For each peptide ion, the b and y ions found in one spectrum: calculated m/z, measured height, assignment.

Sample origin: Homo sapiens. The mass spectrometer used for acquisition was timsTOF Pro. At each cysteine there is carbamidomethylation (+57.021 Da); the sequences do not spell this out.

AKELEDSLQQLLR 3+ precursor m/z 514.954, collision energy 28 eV
<peaks>
{972.547, 45} <y_8>
{886.452, 92} <b_8>
{773.368, 63} <b_7>
{770.488, 32} <y_6>
{686.336, 94} <b_6>
{657.404, 100} <y_5>
{571.309, 52} <b_5>
{529.346, 32} <y_4>
{401.287, 70} <y_3>
</peaks>

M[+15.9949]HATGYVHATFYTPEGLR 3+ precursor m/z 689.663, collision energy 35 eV
<peaks>
{1291.643, 24} <y_11>
{1154.584, 69} <y_10>
{1083.547, 30} <y_9>
{982.499, 32} <y_8>
{856.426, 100} <y_15^2+>
{835.431, 63} <y_7>
{777.391, 88} <y_13^2+>
{776.340, 53} <b_7>
{698.311, 47} <b_12^2+>
{677.271, 38} <b_6>
{672.367, 76} <y_6>
{571.320, 52} <y_5>
{543.245, 57} <b_10^2+>
{457.203, 60} <b_8^2+>
{356.139, 28} <b_3>
{345.224, 52} <y_3>
</peaks>

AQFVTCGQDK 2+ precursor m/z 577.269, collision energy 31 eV
<peaks>
{1082.494, 5} <y_9>
{954.435, 57} <y_8>
{807.367, 27} <y_7>
{708.298, 100} <y_6>
{607.250, 11} <y_5>
{447.220, 27} <y_4>
{446.240, 9} <b_4>
{390.198, 31} <y_3>
{347.171, 21} <b_3>
{262.140, 22} <y_2>
</peaks>

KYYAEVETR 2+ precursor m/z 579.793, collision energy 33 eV
<peaks>
{1030.484, 64} <y_8>
{867.421, 74} <y_7>
{704.357, 73} <y_6>
{655.309, 50} <b_5>
{633.320, 100} <y_5>
{504.278, 61} <y_4>
{455.229, 31} <b_3>
</peaks>

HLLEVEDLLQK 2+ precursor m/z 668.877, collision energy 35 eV
<peaks>
{1199.688, 35} <y_10>
{1190.642, 38} <b_10>
{1086.604, 53} <y_9>
{1062.583, 56} <b_9>
{973.520, 54} <y_8>
{949.499, 27} <b_8>
{844.477, 35} <y_7>
{836.415, 64} <b_7>
{745.409, 100} <y_6>
{721.388, 26} <b_6>
{616.366, 74} <y_5>
{592.345, 57} <b_5>
{501.340, 49} <y_4>
{493.277, 20} <b_4>
{388.255, 80} <y_3>
{364.234, 47} <b_3>
{275.171, 59} <y_2>
{251.150, 67} <b_2>
</peaks>

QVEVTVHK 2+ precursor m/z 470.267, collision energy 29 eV
<peaks>
{811.467, 21} <y_7>
{793.420, 16} <b_7>
{712.399, 100} <y_6>
{656.361, 11} <b_6>
{583.356, 56} <y_5>
{484.288, 68} <y_4>
{383.240, 16} <y_3>
{357.177, 16} <b_3>
{284.172, 59} <y_2>
</peaks>

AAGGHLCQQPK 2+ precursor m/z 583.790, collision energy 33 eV
<peaks>
{1024.499, 50} <y_9>
{923.415, 89} <b_9>
{795.357, 71} <b_8>
{773.397, 46} <y_6>
{667.298, 69} <b_7>
{660.313, 43} <y_5>
{507.267, 66} <b_6>
{244.166, 100} <y_2>
</peaks>

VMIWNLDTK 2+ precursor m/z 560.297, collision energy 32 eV
<peaks>
{1020.518, 41} <y_8>
{889.478, 45} <y_7>
{776.394, 100} <y_6>
{590.314, 66} <y_5>
{476.271, 38} <y_4>
{363.187, 69} <y_3>
{248.160, 65} <y_2>
</peaks>